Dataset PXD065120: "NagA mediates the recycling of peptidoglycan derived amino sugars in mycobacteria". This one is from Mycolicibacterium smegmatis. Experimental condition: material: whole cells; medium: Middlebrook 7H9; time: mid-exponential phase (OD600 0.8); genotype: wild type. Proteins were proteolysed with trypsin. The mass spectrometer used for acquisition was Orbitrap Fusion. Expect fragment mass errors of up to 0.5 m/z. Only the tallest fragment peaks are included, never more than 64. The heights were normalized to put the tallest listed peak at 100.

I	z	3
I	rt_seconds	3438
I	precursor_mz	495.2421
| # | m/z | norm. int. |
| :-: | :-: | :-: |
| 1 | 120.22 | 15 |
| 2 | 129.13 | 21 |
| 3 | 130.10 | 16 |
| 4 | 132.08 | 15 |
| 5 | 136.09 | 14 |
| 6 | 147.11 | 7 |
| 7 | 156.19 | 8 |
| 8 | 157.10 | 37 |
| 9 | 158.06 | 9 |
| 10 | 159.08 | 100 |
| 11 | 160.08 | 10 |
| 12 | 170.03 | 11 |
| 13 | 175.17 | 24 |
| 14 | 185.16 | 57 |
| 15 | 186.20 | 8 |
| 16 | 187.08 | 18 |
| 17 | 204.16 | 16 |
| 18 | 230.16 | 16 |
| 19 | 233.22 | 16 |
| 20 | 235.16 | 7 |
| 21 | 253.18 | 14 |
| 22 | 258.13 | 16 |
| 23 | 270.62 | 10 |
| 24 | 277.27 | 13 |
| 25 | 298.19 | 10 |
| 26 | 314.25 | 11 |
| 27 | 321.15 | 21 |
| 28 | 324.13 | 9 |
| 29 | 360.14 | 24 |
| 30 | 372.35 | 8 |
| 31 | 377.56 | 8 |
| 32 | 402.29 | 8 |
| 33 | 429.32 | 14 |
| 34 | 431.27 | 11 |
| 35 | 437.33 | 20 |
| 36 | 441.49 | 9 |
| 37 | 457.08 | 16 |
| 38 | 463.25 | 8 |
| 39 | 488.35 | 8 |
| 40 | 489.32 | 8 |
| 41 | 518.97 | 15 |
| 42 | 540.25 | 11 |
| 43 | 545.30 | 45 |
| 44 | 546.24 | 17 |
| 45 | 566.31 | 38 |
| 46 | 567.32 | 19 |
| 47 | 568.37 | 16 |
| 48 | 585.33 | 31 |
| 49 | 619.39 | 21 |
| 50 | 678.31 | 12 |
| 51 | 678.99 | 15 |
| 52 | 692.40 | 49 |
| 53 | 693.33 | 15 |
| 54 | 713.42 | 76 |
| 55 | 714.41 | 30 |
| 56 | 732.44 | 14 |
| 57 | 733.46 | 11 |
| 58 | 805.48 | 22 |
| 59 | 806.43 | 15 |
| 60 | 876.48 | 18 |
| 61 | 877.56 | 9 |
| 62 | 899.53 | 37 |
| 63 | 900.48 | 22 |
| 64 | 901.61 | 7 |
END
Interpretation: KGFDHWFEVYR
Est. probability: 99%
Chemical formula: C72H94N18O17
Calculated mass: 1482.7044 Da
Precursor neutral mass: 1482.704 Da
Fragment assignments: 120.22 (imm(F)) | 136.09 (imm(Y)) | 157.10 (y1-H2O+) | 159.08 (imm(W)) | 175.17 (y1+) | 186.20 (b2+) | 431.27 (b4-NH3+) | 437.33 (y3+) | 518.97 (y7++) | 566.31 (y4+) | 585.33 (b5+) | 678.31 (y10++) | 713.42 (y5+) | 714.41 (y5+ isotope) | 899.53 (y6+)